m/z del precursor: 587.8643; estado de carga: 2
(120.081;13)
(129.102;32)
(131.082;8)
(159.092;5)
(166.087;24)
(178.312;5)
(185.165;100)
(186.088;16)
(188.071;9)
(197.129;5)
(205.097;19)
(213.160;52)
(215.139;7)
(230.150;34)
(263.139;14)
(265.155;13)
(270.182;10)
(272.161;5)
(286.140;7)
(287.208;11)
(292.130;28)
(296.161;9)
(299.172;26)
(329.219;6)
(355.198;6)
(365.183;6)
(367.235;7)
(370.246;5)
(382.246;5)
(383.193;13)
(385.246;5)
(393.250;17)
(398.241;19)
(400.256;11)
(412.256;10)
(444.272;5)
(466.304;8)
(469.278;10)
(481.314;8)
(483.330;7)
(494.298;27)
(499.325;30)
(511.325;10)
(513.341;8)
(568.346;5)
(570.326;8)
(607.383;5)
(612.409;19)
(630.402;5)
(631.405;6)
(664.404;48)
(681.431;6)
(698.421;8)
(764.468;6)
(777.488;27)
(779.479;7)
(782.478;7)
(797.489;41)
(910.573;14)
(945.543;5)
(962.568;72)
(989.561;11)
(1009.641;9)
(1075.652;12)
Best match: VLGQLGITKVF [0.99]
Formula: C56H95N13O14 | Precursor mass error: +1.6 ppm | Matched intensity: 65% | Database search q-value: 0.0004 | Organism: Homo sapiens | Measured neutral mass: 1173.714 Da | Peptide ends: one end was not made by the enzyme
Peak identities: 185.165 -> a2; 962.568 -> y9; 213.160 -> b2; 664.404 -> y6; 230.150 -> int. TK; 777.488 -> y7; 494.298 -> y4; 299.172 -> int. LGQ; 166.087 -> y1; 398.241 -> b4; 393.250 -> y3; 186.088 -> int. GQ; 910.573 -> b9; 120.081 -> Imm-F; 265.155 -> y2; 1075.652 -> y10; 400.256 -> int. GITK; 412.256 -> int. LGQL; 270.182 -> b3; 511.325 -> b5; 1009.641 -> b10; 215.139 -> int. IT; 782.478 -> b8; 483.330 -> a5; 329.219 -> int. TKV; 681.431 -> b7; 764.468 -> b8-H2O; 444.272 -> y8-H2O 2+; 568.346 -> b6; 197.129 -> int. IT-H2O; 607.383 -> y5; 385.246 -> int. LGIT; 370.246 -> a4; 272.161 -> int. GIT; 945.543 -> y9-NH3

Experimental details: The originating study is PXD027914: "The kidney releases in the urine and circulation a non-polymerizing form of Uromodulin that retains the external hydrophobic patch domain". The sample derives from Homo sapiens. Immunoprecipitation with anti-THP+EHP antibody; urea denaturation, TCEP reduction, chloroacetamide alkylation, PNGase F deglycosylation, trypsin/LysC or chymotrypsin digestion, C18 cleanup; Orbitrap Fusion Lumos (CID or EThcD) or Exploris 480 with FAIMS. Conditions of this sample: method: Orbitrap Fusion Lumos, chymotrypsin digest, EThcD. Protease: chymotrypsin. Fragment ions were generated by HCD.